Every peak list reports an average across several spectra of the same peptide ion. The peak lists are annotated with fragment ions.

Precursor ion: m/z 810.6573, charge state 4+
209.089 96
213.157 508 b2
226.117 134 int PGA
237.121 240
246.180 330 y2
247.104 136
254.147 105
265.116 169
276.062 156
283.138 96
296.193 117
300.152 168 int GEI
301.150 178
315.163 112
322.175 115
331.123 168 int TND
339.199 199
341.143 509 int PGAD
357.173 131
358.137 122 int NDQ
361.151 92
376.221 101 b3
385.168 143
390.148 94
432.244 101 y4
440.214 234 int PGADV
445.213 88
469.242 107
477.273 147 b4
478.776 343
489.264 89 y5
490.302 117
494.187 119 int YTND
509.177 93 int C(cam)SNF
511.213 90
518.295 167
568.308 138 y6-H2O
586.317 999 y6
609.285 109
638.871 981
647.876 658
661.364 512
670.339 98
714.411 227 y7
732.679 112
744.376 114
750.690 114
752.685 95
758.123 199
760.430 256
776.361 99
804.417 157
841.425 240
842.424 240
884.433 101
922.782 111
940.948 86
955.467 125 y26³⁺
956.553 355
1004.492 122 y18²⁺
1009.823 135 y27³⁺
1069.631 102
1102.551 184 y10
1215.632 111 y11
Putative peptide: LVYTNDQGEIVKGVC(cam)SNFLC(cam)DLKPGADVK, highly likely, 90%
Mods: carbamidomethylation on C15 and carbamidomethylation on C20
Chemical formula: C141H227N37O46S2
Calculated monoisotopic mass: 3238.6002 Da
Backbone bonds with an ion: 11 of 28
Order not fixed by the main ion series: L1-V2, N5-V11, K12-F18, C20-L22, A26-D27, V28-K29

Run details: The analysed material came from Zea mays. Fragmentation was done with CID.